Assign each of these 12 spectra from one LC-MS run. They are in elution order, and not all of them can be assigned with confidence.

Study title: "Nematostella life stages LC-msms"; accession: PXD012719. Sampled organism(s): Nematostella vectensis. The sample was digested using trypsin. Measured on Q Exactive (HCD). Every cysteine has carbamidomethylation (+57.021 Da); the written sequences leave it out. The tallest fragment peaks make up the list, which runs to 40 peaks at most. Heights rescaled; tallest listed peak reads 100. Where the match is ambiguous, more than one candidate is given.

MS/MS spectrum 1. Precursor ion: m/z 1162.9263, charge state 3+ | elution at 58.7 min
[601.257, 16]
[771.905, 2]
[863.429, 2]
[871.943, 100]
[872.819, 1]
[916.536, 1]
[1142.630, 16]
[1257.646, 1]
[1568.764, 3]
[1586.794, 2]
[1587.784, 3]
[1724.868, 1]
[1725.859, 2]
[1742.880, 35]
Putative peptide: FHGYNVVDVNIITDRETGRPRGFGFVTFGSK picked at isotope +1, probability 50%; else other, probability 50%
Precursor neutral mass: 3485.757 Da (M+1 peak)
Marked peaks:
mz,ion
871.943,y16++
1742.880,y16
601.257,b5-H2O
1587.784,b14
863.429,b15-H2O++
1725.859,b15-H2O
1724.868,y16-H2O

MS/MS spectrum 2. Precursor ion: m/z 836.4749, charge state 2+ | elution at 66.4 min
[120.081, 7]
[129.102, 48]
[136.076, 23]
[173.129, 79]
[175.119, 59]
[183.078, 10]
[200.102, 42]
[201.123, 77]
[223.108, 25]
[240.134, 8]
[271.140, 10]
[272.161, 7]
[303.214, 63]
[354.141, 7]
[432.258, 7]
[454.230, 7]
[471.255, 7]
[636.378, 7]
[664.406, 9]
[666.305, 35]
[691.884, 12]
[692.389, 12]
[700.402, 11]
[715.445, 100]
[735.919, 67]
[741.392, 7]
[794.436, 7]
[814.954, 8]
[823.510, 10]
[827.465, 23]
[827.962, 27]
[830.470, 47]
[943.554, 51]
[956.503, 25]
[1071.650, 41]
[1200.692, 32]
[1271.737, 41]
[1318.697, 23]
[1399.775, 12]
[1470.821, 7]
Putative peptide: TVAQAEKLDGLLEKR picked at isotope +1, probability 99%
Share of listed intensity explained: 79%
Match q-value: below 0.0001
Precursor neutral mass: 1670.935 Da (M+1 peak)
Residues the ladder does not order: T1-V2, G10-L12
Marked peaks:
mz,ion
715.445,y6
173.129,a2
201.123,b2
735.919,y13++
303.214,y2
175.119,y1
943.554,y8
830.470,y7
200.102,int AQ
1071.650,y9
1271.737,y11
1200.692,y10
827.962,precursor-NH3++ 13C
956.503,b9
827.465,precursor-NH3++
692.389,y12-NH3++ 13C
1399.775,y12
691.884,y12-NH3++
700.402,y12++
271.140,int AQA
1470.821,y13
272.161,b3
454.230,b5-NH3
432.258,y3
636.378,y11++
471.255,b5

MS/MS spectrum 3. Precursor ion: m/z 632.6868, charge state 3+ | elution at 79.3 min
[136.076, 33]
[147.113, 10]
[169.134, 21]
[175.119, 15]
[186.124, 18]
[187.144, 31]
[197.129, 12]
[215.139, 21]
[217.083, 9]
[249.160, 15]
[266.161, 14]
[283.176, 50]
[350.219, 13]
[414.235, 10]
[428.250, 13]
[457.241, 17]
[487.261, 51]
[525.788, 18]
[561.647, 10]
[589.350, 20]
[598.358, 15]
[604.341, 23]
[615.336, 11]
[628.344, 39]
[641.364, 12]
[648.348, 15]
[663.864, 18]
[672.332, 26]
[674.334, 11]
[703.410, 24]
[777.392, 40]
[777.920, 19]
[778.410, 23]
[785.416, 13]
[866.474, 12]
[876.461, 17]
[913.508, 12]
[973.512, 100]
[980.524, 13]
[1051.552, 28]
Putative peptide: [Carbamyl]-GLKDIAPGKPVECVITR, probability 80%; else other, probability 20%
Precursor neutral mass: 1895.039 Da
Marked peaks:
mz,ion
973.512,y8
487.261,y8++
283.176,int PGK
777.392,y6
628.344,y11++
187.144,int IT-CO
778.410,b8-NH3
215.139,int IT
169.134,int PV-CO
777.920,y14++
186.124,a2
663.864,y12++
876.461,y7
457.241,b4
175.119,y1
648.348,y5
428.250,int KDIA
641.364,b6
197.129,int PV
561.647,y15+++

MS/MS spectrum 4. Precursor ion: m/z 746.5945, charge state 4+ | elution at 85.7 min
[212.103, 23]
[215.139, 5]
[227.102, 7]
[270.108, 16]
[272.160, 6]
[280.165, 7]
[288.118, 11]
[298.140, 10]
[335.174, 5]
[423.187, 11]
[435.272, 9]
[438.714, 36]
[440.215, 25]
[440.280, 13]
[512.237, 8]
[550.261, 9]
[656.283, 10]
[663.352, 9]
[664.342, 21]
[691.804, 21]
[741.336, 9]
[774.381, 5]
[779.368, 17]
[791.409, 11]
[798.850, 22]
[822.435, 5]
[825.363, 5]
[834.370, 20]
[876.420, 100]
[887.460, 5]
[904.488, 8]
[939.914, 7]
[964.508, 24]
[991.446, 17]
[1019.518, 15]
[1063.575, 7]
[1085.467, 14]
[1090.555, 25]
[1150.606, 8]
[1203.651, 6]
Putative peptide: LSDGHKSDMNPEAVDAPNLDPDNDFIR picked at isotope +1, probability 90%
Share of listed intensity explained: 64%
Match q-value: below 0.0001
Precursor neutral mass: 2982.349 Da (M+1 peak)
Residues the ladder does not order: L1-N10, P11-E12, P17-N18, N23-D24, F25-R27
Marked peaks:
mz,ion
876.420,y7
438.714,y7++
440.215,int PNLD
212.103,int NP
798.850,b15++
664.342,y5
691.804,b13++
834.370,b16++
779.368,y6
991.446,y8
1085.467,b10
298.140,b3-H2O
656.283,b12++
435.272,y3
741.336,b14++
512.237,int PEAVD
227.102,int PE
939.914,b18++
825.363,b16-H2O++

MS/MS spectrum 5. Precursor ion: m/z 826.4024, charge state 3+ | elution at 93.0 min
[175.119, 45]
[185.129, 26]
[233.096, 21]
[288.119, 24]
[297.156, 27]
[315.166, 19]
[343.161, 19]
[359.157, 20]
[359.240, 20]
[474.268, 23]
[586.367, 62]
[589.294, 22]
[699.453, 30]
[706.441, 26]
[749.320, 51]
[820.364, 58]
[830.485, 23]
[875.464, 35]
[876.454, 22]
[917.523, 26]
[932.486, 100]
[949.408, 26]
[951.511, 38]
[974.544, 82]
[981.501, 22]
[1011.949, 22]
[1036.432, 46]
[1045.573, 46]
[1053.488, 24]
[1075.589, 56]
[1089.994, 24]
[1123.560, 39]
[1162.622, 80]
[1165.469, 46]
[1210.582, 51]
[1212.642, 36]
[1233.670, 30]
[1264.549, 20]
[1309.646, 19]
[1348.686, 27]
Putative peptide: ALIGVTEADKDVVESEACDAVER picked at isotope +1, probability 99%
Share of listed intensity explained: 35%
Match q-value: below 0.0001
Precursor neutral mass: 2476.185 Da (M+1 peak)
Residues the ladder does not order: A1-L2, G4-V5, T6-V12, A20-E22
Marked peaks:
mz,ion
820.364,y7
749.320,y6
1165.469,y10
1036.432,y9
175.119,y1
1212.642,b12
185.129,b2
949.408,y8
288.119,int SEA
1089.994,y20++
474.268,y4
1011.949,y18++
589.294,y5
1264.549,y11
359.157,int DKD
315.166,int ADK

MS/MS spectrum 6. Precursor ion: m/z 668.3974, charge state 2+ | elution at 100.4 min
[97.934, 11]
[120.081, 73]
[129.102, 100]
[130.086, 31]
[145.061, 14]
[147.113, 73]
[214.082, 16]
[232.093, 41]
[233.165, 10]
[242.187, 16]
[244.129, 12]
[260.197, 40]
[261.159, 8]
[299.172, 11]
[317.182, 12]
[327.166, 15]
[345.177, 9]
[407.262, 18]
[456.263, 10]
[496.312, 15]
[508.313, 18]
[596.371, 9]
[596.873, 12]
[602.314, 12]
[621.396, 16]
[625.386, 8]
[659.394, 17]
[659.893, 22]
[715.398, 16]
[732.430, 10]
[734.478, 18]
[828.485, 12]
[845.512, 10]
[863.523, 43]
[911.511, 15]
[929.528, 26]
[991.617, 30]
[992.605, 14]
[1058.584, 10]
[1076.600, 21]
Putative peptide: SGSLKEILTFIK, probability 75%; else other, probability 25%
Precursor neutral mass: 1334.780 Da
Marked peaks:
mz,ion
129.102,y1-H2O
147.113,y1
120.081,Imm-F
863.523,y7
232.093,b3
260.197,y2
130.086,y1-NH3
991.617,y8
929.528,b9
659.893,precursor-H2O++ 13C
1076.600,b10
407.262,y3
508.313,y4
734.478,y6
659.394,precursor-H2O++
715.398,b7
214.082,b3-H2O
242.187,y2-H2O
621.396,y5
496.312,y8++
911.511,b9-H2O
327.166,b4-H2O
145.061,b2
602.314,b6
828.485,b8
317.182,a4
596.873,y10++ 13C
1058.584,b10-H2O
845.512,y7-H2O
456.263,b9-H2O++
233.165,int FI-CO
596.371,y10++
345.177,b4
261.159,int FI

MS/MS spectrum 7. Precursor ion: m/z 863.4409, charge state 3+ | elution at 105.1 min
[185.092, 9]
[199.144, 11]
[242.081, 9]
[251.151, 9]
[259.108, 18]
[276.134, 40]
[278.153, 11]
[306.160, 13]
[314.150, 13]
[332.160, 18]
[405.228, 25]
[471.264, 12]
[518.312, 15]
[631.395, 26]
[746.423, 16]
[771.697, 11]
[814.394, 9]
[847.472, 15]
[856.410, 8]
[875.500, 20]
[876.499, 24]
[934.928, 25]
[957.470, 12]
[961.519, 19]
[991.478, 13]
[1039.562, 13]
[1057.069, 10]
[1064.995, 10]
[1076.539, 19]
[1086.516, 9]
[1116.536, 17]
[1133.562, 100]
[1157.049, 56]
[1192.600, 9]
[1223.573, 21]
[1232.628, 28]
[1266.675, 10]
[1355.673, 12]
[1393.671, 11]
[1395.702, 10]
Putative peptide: AAPIIHLGATSCYVGDNTDLIVMR picked at isotope +1, probability 90%
Share of listed intensity explained: 44%
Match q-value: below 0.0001
Precursor neutral mass: 2587.301 Da (M+1 peak)
Residues the ladder does not order: A1-C12, M23-R24
Marked peaks:
mz,ion
1133.562,y10
1232.628,y11
631.395,y5
405.228,y3
961.519,y8
1076.539,y9
1116.536,y10-NH3
746.423,y6
518.312,y4
847.472,y7
306.160,y2
1355.673,b13
1395.702,y12
251.151,int IH

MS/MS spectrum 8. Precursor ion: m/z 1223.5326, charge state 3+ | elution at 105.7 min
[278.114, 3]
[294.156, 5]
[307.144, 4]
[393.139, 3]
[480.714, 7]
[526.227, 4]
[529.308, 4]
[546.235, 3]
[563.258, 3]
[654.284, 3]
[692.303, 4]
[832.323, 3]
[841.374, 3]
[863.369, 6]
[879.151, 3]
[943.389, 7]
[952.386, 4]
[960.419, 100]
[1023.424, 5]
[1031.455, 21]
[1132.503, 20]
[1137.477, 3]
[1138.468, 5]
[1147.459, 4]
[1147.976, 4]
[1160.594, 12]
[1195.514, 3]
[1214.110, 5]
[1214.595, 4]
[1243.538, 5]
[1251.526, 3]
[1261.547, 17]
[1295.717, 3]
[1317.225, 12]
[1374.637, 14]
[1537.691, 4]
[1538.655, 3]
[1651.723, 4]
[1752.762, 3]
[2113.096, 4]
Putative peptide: YNDAKECAANGGTWTEFTNYLETAPGNEQQCK picked at isotope +1, probability 98%
Share of listed intensity explained: 81%
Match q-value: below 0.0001
Precursor neutral mass: 3667.576 Da (M+1 peak)
Residues the ladder does not order: Y1-N2, A4-A8, T13-W14, T15-F17, G26-N27, C31-K32
Marked peaks:
mz,ion
960.419,y8
1031.455,y9
1132.503,y10
1261.547,y11
1374.637,y12
480.714,y8++
943.389,y8-NH3
863.369,y7
1023.424,b9
1243.538,y11-H2O
1138.468,b20-H2O++
1651.723,y14
1537.691,y13
1147.459,b20++
526.227,int FTNY
952.386,b8
307.144,y2
692.303,y5
393.139,b3
1752.762,y15
546.235,y4-NH3
1195.514,b21-NH3++
1251.526,b12
1538.655,b14
563.258,y4
278.114,b2
654.284,int PGNEQQ
1137.477,b10

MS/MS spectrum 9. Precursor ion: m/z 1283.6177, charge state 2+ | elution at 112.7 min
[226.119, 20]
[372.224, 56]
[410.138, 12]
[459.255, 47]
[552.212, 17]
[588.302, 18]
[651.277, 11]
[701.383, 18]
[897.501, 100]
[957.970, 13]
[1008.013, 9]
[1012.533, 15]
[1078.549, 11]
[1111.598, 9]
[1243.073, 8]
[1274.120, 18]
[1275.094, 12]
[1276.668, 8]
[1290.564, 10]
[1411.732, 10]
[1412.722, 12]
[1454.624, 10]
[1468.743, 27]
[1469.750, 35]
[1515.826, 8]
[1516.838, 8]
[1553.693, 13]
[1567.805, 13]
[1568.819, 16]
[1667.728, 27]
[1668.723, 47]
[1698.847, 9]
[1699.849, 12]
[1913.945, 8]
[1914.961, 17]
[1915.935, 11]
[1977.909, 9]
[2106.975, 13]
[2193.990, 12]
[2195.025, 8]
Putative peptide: MYDAAVSQMVGHYVDPVLESPQK picked at isotope +2, probability 95%
Share of listed intensity explained: 75%
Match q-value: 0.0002
Precursor neutral mass: 2565.221 Da (M+2 peak)
Residues the ladder does not order: M1-D3, S7-Q8, P16-V17, P21-K23
Marked peaks:
mz,ion
897.501,y8
372.224,y3
459.255,y4
1668.723,b15 13C
1469.750,y13 13C
1667.728,b15
1468.743,y13
226.119,int PQ
701.383,y6
588.302,y5
552.212,b5
1914.961,y17 13C
1568.819,y14 13C
1012.533,y9
1567.805,y14
1699.849,y15 13C
410.138,b3
651.277,b6
1411.732,y12
1290.564,b12
1698.847,y15
1111.598,y10
1913.945,y17

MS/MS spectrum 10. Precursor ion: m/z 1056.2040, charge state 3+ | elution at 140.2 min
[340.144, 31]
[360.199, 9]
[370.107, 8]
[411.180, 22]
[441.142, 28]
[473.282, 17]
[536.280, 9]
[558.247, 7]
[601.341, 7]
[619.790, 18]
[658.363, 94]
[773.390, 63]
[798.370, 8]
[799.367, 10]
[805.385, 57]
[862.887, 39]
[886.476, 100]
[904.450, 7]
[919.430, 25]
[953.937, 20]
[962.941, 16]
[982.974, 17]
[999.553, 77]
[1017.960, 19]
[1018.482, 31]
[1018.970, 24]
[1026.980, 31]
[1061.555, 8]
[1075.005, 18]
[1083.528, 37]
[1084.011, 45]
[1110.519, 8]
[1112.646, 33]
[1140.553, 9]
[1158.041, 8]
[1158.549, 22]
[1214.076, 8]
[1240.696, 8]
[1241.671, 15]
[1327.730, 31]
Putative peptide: MAHAFNTTVHQLEDELSQLILDGQINAR picked at isotope +2, probability 99%
Share of listed intensity explained: 71%
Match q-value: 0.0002
Precursor neutral mass: 3165.590 Da (M+2 peak)
Residues the ladder does not order: M1-H3, N6-H10, L12-D14, N26-R28
Marked peaks:
mz,ion
886.476,y8
658.363,y6
999.553,y9
773.390,y7
862.887,b15++
1083.528,b19++
1112.646,y10
1026.980,b18++
340.144,b3
1327.730,y12
919.430,b16++
411.180,b4
953.937,b17-H2O++
1017.960,b18-H2O++
619.790,b11++
1075.005,b19-NH3++
473.282,y4
962.941,b17++
360.199,y3
798.370,b14++
1110.519,b10
1240.696,y11
558.247,b5
601.341,y5

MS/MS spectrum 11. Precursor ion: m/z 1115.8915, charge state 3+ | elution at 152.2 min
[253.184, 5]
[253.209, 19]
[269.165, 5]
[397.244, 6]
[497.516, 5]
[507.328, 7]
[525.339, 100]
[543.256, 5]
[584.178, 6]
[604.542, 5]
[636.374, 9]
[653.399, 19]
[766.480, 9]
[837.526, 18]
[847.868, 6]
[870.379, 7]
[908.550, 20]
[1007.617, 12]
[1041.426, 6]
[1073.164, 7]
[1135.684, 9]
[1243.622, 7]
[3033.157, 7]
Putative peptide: QEWSNGSVGMLGMSWGGFNALQVAALQPPALK picked at isotope +1, probability 55%; else other, probability 45%
Precursor neutral mass: 3344.653 Da (M+1 peak)
Marked peaks:
mz,ion
525.339,y5
908.550,y9
653.399,y6
837.526,y8
1007.617,y10
636.374,y6-NH3
766.480,y7
1135.684,y11
870.379,b8-H2O

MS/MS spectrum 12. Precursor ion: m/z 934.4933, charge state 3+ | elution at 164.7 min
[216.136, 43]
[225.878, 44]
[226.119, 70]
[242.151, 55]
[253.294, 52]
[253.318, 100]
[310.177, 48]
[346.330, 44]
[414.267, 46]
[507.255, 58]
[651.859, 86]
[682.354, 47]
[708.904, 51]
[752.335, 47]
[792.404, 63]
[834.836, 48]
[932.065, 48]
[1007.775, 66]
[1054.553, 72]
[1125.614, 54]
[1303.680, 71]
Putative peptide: TFLVGERVTLADIAVCCVLQMLYK picked at isotope +2, probability 45%; else other, probability 55%
Precursor neutral mass: 2800.458 Da (M+2 peak)
Marked peaks:
mz,ion
651.859,b12++
1054.553,y8
310.177,y2
682.354,y5